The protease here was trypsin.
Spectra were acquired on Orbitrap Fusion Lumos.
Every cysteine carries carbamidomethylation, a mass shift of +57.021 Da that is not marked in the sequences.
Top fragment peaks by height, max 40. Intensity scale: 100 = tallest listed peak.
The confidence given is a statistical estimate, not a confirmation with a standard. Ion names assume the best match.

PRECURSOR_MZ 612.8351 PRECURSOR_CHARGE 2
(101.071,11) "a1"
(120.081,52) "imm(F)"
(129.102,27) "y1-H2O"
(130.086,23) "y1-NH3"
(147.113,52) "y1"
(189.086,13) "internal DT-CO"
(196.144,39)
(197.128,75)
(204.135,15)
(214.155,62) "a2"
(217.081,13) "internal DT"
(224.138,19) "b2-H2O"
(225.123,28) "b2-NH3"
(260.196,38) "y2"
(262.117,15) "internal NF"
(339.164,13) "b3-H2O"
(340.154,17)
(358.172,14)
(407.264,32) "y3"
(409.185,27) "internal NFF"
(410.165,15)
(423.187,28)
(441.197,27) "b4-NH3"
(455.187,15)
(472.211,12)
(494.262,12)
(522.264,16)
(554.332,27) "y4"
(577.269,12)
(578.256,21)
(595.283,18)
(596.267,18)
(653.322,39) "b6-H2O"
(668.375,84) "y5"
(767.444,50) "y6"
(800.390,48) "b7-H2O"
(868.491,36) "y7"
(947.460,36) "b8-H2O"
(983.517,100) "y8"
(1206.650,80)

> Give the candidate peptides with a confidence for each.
{"QLDTVNFFLK": "99%"}

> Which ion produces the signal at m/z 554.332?
That peak, m/z 554.332, is y4: the last 4 residues (FFLK), charge 1+.

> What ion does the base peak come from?
The signal at m/z 983.517 corresponds to y8, namely the last 8 residues (DTVNFFLK), charge 1+.

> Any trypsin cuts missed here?
Zero.